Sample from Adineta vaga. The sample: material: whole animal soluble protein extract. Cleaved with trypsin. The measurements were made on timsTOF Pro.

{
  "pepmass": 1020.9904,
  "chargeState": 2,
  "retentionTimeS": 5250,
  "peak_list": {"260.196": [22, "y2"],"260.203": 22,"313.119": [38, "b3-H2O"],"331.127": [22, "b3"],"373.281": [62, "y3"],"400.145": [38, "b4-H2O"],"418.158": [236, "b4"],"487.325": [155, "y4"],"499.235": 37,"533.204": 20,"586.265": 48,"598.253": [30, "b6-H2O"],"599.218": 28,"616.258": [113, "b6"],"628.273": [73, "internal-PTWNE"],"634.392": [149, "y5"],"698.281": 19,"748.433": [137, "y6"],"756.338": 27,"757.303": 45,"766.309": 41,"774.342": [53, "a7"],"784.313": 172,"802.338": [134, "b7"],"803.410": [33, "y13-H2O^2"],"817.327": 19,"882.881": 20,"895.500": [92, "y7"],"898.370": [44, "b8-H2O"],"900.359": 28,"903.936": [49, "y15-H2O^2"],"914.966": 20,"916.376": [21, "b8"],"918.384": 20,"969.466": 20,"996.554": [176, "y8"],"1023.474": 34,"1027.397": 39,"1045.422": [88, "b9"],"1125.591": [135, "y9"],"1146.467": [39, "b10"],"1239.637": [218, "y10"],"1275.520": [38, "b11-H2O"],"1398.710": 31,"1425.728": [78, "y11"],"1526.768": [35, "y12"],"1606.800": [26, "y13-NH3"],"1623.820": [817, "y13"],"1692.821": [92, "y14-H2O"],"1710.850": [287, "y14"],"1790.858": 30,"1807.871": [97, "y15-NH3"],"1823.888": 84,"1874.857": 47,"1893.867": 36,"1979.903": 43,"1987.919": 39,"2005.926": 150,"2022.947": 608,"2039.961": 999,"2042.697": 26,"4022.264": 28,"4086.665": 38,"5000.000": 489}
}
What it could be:
- DTNSPTWNETFNFNLLK	confident
Elemental formula: C92H133N23O30
Matched intensity: 52%
Bonds covered: 13 of 16
Precursor neutral mass: 2039.966 Da
Stretches of unproven order: D1-N3, L16-K17